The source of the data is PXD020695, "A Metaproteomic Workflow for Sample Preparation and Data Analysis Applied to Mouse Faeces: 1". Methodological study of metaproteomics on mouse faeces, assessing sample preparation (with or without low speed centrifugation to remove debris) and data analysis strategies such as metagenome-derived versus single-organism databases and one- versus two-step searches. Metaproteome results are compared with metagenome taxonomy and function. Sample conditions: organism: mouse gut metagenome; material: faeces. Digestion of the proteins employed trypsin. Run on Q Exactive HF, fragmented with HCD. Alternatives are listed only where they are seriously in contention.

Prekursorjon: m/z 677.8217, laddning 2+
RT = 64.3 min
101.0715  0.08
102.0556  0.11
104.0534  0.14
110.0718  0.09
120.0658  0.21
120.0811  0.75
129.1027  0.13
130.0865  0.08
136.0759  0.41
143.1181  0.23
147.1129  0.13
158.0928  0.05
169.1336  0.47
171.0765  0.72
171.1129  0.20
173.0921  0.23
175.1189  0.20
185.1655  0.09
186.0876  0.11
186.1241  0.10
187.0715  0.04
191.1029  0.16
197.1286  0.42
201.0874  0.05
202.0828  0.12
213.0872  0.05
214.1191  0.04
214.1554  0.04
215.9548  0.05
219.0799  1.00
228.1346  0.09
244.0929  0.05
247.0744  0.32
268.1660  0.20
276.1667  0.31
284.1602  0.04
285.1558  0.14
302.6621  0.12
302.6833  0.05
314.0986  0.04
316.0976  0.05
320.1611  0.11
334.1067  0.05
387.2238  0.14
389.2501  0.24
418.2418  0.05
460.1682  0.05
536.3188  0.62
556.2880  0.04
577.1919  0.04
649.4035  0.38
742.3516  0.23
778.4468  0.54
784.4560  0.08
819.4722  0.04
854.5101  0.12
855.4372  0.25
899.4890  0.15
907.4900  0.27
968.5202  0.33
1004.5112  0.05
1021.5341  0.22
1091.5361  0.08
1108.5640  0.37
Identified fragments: nothing assigned
Sequence: unknown